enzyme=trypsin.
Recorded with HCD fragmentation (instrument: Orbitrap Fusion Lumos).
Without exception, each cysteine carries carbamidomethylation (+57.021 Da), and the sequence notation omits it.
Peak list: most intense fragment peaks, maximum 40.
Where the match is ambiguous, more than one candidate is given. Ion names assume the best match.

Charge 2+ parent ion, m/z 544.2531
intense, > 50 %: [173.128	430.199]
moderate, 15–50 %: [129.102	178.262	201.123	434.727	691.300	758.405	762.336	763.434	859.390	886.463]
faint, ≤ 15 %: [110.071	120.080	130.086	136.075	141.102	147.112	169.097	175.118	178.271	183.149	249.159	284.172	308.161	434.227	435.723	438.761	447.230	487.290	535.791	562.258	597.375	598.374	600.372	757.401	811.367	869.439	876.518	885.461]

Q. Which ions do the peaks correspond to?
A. y1 175.118, y4 447.230, y5 562.258, y6 691.300, y7 762.336, y8 859.390, y8++ 430.199, b3-H2O 308.161, a2 201.123

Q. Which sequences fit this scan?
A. DLPAEDSQGR
Assignment confidence: 99%
Other possibilities: none found

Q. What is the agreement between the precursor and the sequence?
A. Calc. m/z 544.2544, error -2.3 ppm.

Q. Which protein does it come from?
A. Reticulon 4 receptor like 2 (RTN4RL2, A0A2I3MG41, Papio anubis), residues 350 to 359.